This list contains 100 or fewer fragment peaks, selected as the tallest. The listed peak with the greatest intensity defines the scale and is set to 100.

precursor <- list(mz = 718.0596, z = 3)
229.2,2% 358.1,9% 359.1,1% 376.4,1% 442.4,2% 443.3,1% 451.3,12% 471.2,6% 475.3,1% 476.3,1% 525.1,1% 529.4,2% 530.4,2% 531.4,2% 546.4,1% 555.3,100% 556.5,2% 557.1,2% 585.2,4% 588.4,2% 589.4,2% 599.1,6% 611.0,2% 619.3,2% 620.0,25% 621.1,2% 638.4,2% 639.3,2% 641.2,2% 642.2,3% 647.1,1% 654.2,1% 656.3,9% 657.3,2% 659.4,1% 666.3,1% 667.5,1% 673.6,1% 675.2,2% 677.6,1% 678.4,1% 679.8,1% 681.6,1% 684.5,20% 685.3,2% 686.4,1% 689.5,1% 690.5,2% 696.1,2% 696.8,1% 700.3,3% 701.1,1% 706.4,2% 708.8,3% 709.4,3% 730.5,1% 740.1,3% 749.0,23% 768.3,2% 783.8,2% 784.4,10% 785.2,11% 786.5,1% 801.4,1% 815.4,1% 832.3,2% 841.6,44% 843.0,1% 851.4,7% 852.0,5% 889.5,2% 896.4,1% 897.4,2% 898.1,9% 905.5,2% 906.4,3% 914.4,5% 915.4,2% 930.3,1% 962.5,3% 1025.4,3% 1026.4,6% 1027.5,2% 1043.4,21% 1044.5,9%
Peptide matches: {"DLEINAEEEPEK[TMTpro]K[TMTpro]": "99%"}
Elemental formula: C81[13C]14H156N18[15N]4O33
Monoisotopic mass: 2151.1556 Da
Error: +0.6 ppm
Protein: Ankyrin-3 (ANK3, Q12955)
Protein positions: 13-25
Order not shown by the fragments: D1-L2, P10-K12
Matched peaks: 555.3 -> y4^2 | 841.6 -> y9^2 | 620.0 -> y5^2 | 749.0 -> y7^2 | 1043.4 -> b9 | 684.5 -> y6^2 | 451.3 -> y1 | 785.2 -> b7 | 784.4 -> y8^2 | 358.1 -> b3 | 656.3 -> b6 | 1044.5 -> b9 13C | 898.1 -> y10^2 | 851.4 -> b12^2 | 471.2 -> b4 | 1026.4 -> b9-NH3 | 914.4 -> b8 | 585.2 -> b5 | 962.5 -> y11^2 | 1025.4 -> b9-H2O | 1027.5 -> b9-NH3 13C | 657.3 -> b6 13C | 915.4 -> b8 13C | 359.1 -> b3 13C

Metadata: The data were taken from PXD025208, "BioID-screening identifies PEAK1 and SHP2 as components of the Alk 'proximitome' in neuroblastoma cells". Sampled organism(s): Homo sapiens. Experimental condition: strain: neuroblastoma cell line expressing inducible ALK-BirA*; material: cells; extract: streptavidin pull-down of biotinylated proteins. For digestion, trypsin was used. The peptide ions were fragmented by CID; the mass spectrometer was Orbitrap Fusion Lumos. Fragments were measured at unit resolution, so match them within 0.5 m/z.